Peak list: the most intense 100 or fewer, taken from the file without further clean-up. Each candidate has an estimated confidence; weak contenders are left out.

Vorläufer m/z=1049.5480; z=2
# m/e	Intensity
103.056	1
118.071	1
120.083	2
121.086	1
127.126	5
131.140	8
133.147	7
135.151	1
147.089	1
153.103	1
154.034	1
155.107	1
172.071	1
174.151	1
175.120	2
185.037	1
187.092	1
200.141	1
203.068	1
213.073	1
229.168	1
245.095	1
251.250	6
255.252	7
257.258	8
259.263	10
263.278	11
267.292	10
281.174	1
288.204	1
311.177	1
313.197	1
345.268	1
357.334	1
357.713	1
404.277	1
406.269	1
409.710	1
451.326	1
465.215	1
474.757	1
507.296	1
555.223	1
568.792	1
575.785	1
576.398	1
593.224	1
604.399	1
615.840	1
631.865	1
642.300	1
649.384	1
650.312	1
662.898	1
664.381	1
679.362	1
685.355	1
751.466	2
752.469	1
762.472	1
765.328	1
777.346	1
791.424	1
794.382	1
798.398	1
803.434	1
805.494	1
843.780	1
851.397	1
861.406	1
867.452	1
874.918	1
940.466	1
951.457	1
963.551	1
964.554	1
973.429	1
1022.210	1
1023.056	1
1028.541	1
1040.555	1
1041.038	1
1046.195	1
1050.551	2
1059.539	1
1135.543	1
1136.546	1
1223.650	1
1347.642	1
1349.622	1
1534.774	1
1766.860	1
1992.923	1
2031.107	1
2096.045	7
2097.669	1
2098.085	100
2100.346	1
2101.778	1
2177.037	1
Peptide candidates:
1) [TMTpro]-VSIFPDSGNFNVDNIR, probability 60%
Measured neutral mass: 2097.081 Da
Annotated peaks:
120.083: immonium F
121.086: immonium F isotope
127.126: reporter ion
131.140: reporter ion
133.147: reporter ion
135.151: reporter ion
175.120: y1
288.204: y2
404.277: b1
576.398: a3
604.399: b3
751.466: b4
752.469: b4 isotope
963.551: b6
1040.555: precursor-H2O(2+)
1041.038: precursor-NH3(2+)
1135.543: y10
1136.546: y10 isotope
1347.642: y12
2098.085: precursor

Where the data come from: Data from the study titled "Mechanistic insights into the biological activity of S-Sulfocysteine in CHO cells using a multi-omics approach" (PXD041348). Sample origin: Cricetulus griseus. Experimental condition: run type: fraction series; strain: CHO-K1 GS; material: cells; extract: tryptic peptides, high pH reversed-phase fraction; fraction: fraction 3. Digestion protease: trypsin. Which instrument? timsTOF Pro.